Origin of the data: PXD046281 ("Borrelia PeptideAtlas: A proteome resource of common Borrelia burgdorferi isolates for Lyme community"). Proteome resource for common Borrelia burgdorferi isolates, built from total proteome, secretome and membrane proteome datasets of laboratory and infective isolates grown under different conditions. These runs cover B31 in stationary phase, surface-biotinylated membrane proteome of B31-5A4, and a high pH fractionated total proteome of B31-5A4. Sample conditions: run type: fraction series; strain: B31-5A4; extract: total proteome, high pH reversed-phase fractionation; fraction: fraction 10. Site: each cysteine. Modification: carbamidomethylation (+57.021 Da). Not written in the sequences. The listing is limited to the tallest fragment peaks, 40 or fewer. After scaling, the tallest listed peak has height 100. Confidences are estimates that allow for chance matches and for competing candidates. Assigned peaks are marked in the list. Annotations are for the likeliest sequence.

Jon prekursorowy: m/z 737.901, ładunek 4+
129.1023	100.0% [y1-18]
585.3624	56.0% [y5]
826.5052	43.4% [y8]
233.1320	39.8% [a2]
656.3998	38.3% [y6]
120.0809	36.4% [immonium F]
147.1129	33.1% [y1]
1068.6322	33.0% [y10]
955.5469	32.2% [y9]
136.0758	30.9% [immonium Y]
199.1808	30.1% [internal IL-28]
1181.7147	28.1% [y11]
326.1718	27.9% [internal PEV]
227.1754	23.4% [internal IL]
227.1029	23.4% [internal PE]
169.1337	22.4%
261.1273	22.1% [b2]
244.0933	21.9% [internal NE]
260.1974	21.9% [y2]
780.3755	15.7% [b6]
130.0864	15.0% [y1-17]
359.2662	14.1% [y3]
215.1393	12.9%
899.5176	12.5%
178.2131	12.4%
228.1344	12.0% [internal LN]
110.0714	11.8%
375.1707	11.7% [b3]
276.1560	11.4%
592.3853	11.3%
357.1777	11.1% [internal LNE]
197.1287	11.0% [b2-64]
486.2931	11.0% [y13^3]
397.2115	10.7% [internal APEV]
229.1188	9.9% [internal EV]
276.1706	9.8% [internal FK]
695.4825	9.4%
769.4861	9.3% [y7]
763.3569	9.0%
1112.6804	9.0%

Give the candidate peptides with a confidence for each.
M(+15.99)LNYKNLNELENFKILEGIAPEVLK (prob. 99%)

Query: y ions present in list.
y1, y2, y3, y5, y6, y7, y8, y9, y10, y11 and y13.